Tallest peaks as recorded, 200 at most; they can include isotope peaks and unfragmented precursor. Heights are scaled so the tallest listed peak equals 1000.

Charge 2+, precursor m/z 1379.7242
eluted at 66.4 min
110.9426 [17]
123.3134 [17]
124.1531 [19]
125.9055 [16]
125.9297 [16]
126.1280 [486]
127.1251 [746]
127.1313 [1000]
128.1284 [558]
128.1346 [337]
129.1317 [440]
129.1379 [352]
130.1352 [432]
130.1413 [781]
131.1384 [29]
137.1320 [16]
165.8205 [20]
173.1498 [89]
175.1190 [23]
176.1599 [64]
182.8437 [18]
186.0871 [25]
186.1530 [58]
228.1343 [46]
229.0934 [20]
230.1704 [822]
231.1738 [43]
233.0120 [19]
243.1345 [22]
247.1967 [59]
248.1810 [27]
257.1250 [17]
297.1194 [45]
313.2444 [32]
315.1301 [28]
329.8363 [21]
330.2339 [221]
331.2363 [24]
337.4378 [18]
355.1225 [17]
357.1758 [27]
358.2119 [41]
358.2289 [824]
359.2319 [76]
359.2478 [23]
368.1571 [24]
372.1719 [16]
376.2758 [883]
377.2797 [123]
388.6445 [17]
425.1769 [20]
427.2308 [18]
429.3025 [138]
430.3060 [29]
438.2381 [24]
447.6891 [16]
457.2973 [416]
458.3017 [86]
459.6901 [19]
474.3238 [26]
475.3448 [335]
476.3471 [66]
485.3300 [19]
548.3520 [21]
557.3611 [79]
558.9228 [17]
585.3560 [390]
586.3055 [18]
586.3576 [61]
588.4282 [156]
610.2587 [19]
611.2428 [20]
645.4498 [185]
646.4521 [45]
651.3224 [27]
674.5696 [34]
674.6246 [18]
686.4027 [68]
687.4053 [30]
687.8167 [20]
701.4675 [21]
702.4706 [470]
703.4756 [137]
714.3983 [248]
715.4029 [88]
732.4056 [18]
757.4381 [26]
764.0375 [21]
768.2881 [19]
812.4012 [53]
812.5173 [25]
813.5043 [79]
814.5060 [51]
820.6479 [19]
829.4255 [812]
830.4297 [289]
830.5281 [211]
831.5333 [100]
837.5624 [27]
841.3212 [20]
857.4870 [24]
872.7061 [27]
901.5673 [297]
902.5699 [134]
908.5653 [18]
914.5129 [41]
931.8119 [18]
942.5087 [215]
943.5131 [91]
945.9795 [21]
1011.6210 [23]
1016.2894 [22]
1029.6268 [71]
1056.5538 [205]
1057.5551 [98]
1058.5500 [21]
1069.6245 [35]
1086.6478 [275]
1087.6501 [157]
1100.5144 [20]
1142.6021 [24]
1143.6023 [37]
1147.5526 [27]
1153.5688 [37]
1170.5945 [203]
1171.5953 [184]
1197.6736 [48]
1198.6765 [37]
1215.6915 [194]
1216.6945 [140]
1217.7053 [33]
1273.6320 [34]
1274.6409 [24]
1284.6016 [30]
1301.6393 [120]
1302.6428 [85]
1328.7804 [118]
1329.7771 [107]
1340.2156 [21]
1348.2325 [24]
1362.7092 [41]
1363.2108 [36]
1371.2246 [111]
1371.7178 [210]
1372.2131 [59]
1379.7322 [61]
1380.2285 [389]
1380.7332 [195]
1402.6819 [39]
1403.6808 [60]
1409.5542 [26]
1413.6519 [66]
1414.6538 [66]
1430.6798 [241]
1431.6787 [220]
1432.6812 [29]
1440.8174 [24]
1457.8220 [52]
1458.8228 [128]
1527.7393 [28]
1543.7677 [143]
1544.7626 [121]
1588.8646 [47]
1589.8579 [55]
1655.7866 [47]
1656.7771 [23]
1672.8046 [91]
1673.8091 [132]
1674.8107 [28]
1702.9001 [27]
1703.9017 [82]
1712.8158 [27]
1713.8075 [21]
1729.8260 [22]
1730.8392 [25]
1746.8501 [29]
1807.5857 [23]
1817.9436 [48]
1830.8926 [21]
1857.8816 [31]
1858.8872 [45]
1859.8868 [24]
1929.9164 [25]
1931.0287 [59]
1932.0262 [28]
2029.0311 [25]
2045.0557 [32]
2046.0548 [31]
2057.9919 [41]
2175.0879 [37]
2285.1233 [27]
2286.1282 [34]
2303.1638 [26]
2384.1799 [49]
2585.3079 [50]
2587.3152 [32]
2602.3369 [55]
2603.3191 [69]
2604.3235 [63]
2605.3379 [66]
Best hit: (tmt)-QVQEDLNNMEIEGQAQGGLVK(tmt)
Estimated confidence: 99%
Modifications: a TMT 6/10/11-plex tag on the N-terminus and a TMT 6/10/11-plex tag on K21
Elemental formula: C111[13C]8H198N30[15N]2O40S
Calculated monoisotopic mass: 2757.4373 Da
Matched intensity: 85%
Cleavages seen: 20 of 20
Organism: Synechococcus elongatus
Neutral mass: 2757.434 Da
Stretches of unproven order: none
Assignments: reporter ion 126.13, reporter ion 127.13, reporter ion 127.13, reporter ion 128.13, reporter ion 128.13, reporter ion 129.13, reporter ion 129.14, reporter ion 130.14, reporter ion 130.14, reporter ion 131.14, int(GQ) 186.09, int(VQ) 228.13, int(NN) 229.09, cleaved tag 230.17, cleaved tag iso1 231.17, int(EI) 243.13, int(GQA) 257.13, int(EGQ-18) 297.12, int(EGQ) 315.13, a1 330.23, a1 iso1 331.24, int(VQE) 357.18, b1 358.23, b1 iso1 359.23, y1-17 359.25, y1 376.28, y1 iso1 377.28, a2 429.30, a2 iso1 430.31, b2 457.30, b2 iso1 458.30, y2 475.34, y2 iso1 476.35, a3 557.36, b3 585.36, b3 iso1 586.36, y3 588.43, y4 645.45, y4 iso1 646.45, a4 686.40, a4 iso1 687.41, y5 702.47, y5 iso1 703.48, b4 714.40, b4 iso1 715.40, b5-17 812.40, y6-17 813.50, y6-17 iso1 814.51, b5 829.43, b5 iso1 830.43, y6 830.53, y6 iso1 831.53, y7 901.57, y7 iso1 902.57, a6 914.51, b6 942.51, b6 iso1 943.51, y8 1029.63, b7 1056.55, b7 iso1 1057.56, b7 iso2 1058.55, y9-17 1069.62, y9 1086.65, y9 iso1 1087.65, a8 1142.60, b8-17 1153.57, b8 1170.59, b8 iso1 1171.60, y10-18 1197.67, y10-18 iso1 1198.68, y10 1215.69, y10 iso1 1216.69, y10 iso2 1217.71, b9-17 1284.60, b9 1301.64, b9 iso1 1302.64, y11 1328.78, y11 iso1 1329.78, parent-17^2+ 1371.22, parent-17^2+ iso1 1371.72, parent-17^2+ iso2 1372.21, parent^2+ 1379.73, a10 1402.68, a10 iso1 1403.68, b10-17 1413.65, b10-17 iso1 1414.65, b10 1430.68, b10 iso1 1431.68, b10 iso2 1432.68, y12 1457.82, b11 1543.77, b11 iso1 1544.76, y13 1588.86, y13 iso1 1589.86, b12-17 1655.79, b12-17 iso1 1656.78, b12 1672.80, b12 iso1 1673.81, b12 iso2 1674.81, y14 1702.90, b13 1729.83, b13 iso1 1730.84, b14 1857.88, b14 iso1 1858.89, b14 iso2 1859.89, y17 2045.06, y17 iso1 2046.05, y19-17 2285.12, y19-17 iso1 2286.13, y20-17 2384.18

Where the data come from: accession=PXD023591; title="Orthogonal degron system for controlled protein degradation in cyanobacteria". In terms of species, the sample is from Synechococcus elongatus PCC 7942 = FACHB-805. Recorded for this sample: strain: PCC 7942; method: TMT labelling, nanoLC-MS/MS Q Exactive HF-X, HCD DDA; mixed conditions: uninduced, 2 h induced, 4 h induced degron system (3 replicates each). Proteolysis was carried out with trypsin.